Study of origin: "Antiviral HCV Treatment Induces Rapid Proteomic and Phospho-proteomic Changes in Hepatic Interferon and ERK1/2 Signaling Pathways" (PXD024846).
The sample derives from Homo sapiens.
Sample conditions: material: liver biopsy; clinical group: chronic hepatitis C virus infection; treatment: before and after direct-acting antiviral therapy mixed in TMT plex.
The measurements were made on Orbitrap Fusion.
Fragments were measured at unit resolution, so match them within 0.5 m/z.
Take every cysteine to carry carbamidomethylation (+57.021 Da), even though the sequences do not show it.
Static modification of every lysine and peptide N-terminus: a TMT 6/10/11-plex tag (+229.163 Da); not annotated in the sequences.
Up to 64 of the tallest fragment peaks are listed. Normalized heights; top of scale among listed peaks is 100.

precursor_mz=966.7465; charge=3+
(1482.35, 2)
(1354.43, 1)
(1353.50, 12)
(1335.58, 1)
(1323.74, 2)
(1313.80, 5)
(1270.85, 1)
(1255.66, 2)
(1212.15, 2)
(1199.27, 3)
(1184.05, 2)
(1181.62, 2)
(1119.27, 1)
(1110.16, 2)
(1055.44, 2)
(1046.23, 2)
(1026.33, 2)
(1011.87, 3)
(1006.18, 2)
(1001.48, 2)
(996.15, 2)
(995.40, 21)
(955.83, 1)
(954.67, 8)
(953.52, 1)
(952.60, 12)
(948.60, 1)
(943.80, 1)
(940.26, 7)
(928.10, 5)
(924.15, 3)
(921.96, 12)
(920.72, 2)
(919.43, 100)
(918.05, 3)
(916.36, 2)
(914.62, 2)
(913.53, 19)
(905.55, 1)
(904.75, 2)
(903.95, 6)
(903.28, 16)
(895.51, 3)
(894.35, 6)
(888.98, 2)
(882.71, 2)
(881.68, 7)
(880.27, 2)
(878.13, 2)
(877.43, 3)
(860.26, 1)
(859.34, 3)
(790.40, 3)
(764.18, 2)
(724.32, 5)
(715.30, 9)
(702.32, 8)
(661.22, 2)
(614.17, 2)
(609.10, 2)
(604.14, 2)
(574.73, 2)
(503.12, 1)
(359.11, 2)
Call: EGSTEFDWGDETS[+79.9663]RDSEASSVAAR
Assignment confidence: 75%
Other possibilities: EGSTEFDWGDET[+79.9663]SRDSEASSVAAR, probability 20%
Positional isomers that this scan does not fully resolve.
Observed mass: 2897.218 Da
Identified fragments (best match): 995.40 b7, 903.28 y17-H3PO4^2, 1353.50 b10, 952.60 y17^2, 715.30 b5-H2O, 724.32 y14-H3PO4^2, 1313.80 b23-H3PO4^2, 877.43 y9, 790.40 y8, 1181.62 b8, 1006.18 b16-H3PO4^2, 880.27 b6, 661.22 y7, 1354.43 b10 isotope